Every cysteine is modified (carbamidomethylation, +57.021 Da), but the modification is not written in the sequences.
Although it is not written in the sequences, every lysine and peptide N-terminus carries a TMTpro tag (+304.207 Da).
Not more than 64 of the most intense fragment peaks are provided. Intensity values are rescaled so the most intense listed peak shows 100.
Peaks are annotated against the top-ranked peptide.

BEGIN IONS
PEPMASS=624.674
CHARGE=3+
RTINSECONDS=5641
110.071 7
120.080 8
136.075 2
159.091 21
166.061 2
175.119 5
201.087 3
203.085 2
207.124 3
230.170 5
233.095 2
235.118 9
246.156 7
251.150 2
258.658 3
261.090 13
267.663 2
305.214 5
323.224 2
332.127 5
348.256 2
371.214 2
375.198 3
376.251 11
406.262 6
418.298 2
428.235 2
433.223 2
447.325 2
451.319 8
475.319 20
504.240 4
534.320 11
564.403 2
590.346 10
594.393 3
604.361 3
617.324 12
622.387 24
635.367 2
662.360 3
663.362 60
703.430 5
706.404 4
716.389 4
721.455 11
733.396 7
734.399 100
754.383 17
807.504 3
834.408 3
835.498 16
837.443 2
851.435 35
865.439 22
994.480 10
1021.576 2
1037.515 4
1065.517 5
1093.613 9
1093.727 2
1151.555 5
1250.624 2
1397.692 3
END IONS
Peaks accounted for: y1 +R 175.12, y2 +A 246.16, y3 +E 375.20, y4 +E 504.24, y5 +L 617.32, y6 +H 754.38, y7 +P 851.44, y8 +W 1037.52, y9 +N 1151.56, y10 +V 1250.62, y11 +F 1397.69, b1 +A 376.25, b2 +V 475.32, b3 +F 622.39, b4 +V 721.46, b5 +N 835.50, b6 +W 1021.58, y7-NH3 834.41, a1 348.26, a2 447.33, a3 594.39, a5 807.50, immonium H 110.07, immonium F 120.08, immonium W 159.09, intact tag 305.21
Best match: AVFVNWPHLEEAR [99%]
PTMs: only the fixed ones
Calculated mass: 1871.0015 Da
Matched intensity: 41%
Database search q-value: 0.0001
Neutral mass: 1871.000 Da
Order taken from the database: none

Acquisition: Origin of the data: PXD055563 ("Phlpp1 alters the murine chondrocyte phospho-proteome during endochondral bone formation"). Organism: Mus musculus. Proteins were subjected to digestion with trypsin. The peptides were measured on Orbitrap Fusion Lumos.